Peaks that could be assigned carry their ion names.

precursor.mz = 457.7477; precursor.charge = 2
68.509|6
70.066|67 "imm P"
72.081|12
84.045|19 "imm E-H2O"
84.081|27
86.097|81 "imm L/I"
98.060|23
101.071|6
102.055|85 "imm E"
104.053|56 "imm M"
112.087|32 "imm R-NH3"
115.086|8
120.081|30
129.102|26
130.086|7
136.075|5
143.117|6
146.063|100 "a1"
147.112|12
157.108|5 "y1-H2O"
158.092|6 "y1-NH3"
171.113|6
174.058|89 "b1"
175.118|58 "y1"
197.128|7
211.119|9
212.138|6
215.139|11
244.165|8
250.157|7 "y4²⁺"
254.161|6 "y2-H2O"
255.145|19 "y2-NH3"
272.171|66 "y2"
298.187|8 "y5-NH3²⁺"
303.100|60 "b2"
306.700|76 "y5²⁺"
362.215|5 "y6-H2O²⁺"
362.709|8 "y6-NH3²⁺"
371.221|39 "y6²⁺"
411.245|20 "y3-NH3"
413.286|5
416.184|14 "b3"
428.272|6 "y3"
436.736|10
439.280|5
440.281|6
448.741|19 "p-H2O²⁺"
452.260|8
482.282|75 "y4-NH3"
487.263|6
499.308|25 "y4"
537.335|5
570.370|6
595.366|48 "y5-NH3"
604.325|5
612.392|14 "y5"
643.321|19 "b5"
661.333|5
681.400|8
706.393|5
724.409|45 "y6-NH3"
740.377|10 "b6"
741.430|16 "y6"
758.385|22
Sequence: [+42.0106]-MELARPR - very high
Calculated mass: 913.4804 Da | Intensity explained: 80% | Bond coverage: 6 of 6 | Species: Mus musculus | Precursor neutral mass: 913.481 Da | Stretches of unproven order: none

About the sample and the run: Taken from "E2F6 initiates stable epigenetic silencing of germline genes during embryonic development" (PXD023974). Material from Mus musculus was analysed. Sample conditions: strain: E14TG2a embryonic stem cells; material: nuclear extract; genotype: 3xHA-E2F6 expressing; treatment: anti-HA immunoprecipitation. Spectra from Q Exactive Plus.